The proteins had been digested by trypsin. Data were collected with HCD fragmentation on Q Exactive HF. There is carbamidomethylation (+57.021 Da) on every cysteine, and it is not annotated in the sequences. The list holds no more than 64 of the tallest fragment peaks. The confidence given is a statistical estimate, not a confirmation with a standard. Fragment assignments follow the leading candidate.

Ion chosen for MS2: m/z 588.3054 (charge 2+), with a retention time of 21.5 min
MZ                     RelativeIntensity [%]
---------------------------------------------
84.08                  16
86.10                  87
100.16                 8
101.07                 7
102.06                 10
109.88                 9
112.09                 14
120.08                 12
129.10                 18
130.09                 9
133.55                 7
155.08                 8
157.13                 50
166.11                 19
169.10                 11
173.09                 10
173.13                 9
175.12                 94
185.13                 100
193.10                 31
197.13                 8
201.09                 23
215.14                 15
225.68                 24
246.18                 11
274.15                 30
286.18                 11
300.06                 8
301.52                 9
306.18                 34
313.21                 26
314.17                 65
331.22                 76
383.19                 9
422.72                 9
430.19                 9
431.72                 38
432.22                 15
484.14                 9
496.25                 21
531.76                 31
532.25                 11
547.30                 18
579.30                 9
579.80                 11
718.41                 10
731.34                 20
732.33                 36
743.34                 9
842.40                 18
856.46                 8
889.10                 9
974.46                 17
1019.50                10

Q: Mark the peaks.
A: {"175.12": "y1 +R", "331.22": "y2 +R", "547.30": "y4 +TD", "431.72": "y7++ +ISD", "496.25": "y8++ +E", "531.76": "y9++ +A", "185.13": "b2 +LA", "314.17": "b3 +E", "313.21": "y2-H2O", "731.34": "y6-H2O", "732.33": "y6-NH3", "422.72": "y7-H2O++", "974.46": "y8-NH3", "157.13": "a2", "286.18": "a3", "579.30": "p-H2O++", "579.80": "p-NH3++", "173.09": "AE-CO internal", "201.09": "AE internal", "86.10": "imm. L/I", "102.06": "imm. E", "112.09": "imm. R-NH3"}

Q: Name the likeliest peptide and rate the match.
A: LAEISDTDRR - 0.99

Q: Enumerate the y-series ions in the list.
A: y1, y2, y4, y7, y8 and y9.

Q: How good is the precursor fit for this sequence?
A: The m/z should be 588.3044 in theory, so the error is +1.7 ppm.

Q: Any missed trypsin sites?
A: 1 missed: after R9.